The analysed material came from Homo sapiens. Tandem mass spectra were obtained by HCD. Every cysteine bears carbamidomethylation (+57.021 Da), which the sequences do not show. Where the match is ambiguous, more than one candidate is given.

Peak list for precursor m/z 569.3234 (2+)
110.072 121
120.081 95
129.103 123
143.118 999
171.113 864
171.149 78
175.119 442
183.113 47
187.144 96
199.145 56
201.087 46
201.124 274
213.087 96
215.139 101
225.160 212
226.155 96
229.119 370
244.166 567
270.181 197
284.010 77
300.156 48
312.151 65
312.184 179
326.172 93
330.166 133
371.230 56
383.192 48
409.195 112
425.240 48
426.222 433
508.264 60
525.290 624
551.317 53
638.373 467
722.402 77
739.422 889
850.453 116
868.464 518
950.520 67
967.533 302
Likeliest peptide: AVVETLVNHR (confident)
Modifications: none; Formula: C49H84N16O15; Mass error: +1.8 ppm; Explained intensity: 78%; Protein: Sorting nexin-1 (SNX1, Q13596); Protein positions: 328-337; Precursor neutral mass: 1136.632 Da
Explained peaks:
| m/z | ion |
|---|---|
| 175.119 | y1+ +R |
| 426.222 | y3+ +NH |
| 525.290 | y4+ +V |
| 638.373 | y5+ +L |
| 739.422 | y6+ +T |
| 868.464 | y7+ +E |
| 967.533 | y8+ +V |
| 171.113 | b2+ +AV |
| 270.181 | b3+ +V |
| 409.195 | y3-NH3+ |
| 508.264 | y4-NH3+ |
| 722.402 | y6-NH3+ |
| 850.453 | y7-H2O+ |
| 143.118 | a2+ |
| 171.149 | VV-CO internal |
| 187.144 | TL-CO internal |
| 199.145 | VV internal |
| 201.124 | VE-CO internal |
| 215.139 | TL internal |
| 229.119 | VE internal |
| 330.166 | VET internal |
| 110.072 | Imm-H |